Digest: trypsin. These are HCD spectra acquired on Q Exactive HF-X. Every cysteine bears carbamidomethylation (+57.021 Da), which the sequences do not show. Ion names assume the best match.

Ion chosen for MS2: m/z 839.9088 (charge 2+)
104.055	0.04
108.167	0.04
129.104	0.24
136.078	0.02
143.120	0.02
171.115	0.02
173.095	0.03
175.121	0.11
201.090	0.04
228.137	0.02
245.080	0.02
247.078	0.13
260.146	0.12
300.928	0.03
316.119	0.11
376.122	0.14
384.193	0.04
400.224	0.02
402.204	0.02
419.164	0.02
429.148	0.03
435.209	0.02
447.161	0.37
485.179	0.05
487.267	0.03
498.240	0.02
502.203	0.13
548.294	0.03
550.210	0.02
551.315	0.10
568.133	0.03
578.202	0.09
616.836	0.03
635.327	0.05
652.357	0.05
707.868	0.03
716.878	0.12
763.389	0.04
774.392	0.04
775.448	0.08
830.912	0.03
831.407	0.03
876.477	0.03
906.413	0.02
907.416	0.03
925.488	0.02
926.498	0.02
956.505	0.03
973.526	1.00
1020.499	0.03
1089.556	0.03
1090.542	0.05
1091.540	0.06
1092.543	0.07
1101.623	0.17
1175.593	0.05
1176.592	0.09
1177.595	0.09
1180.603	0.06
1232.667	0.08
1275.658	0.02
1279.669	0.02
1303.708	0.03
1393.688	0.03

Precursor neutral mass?
1677.803 Da = 2 × (m/z − 1.00728).

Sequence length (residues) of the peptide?
14 residues in total.

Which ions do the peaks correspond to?
m/z 175.12: y1
m/z 435.21: y3
m/z 548.29: y4
m/z 635.33: y5
m/z 763.39: y6
m/z 876.48: y7
m/z 973.53: y8
m/z 487.27: y8^2+
m/z 1101.62: y9
m/z 551.32: y9^2+
m/z 1232.67: y10
m/z 616.84: y10^2+
m/z 1303.71: y11
m/z 652.36: y11^2+
m/z 716.88: y12^2+
m/z 774.39: y13^2+
m/z 247.08: b2
m/z 376.12: b3
m/z 447.16: b4
m/z 578.20: b5
m/z 956.51: y8-17
m/z 707.87: y12-18^2+
m/z 429.15: b4-18
m/z 419.16: a4
m/z 550.21: a5
m/z 830.91: parent-18^2+
m/z 831.41: parent-17^2+
m/z 173.10: internal EA-28
m/z 201.09: internal EA
m/z 245.08: internal DE
m/z 260.15: internal MK
m/z 316.12: internal DEA
m/z 104.06: imm. M

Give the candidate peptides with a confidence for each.
1) MDEAMKPLQSLMER 0.90

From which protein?
Aminopeptidase (BTBSAS_200005, A0A1D2L015, Brochothrix thermosphacta), residues 168 to 181.

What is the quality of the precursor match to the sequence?
The mass error is +8.5 ppm, as the calculated m/z is 839.9017.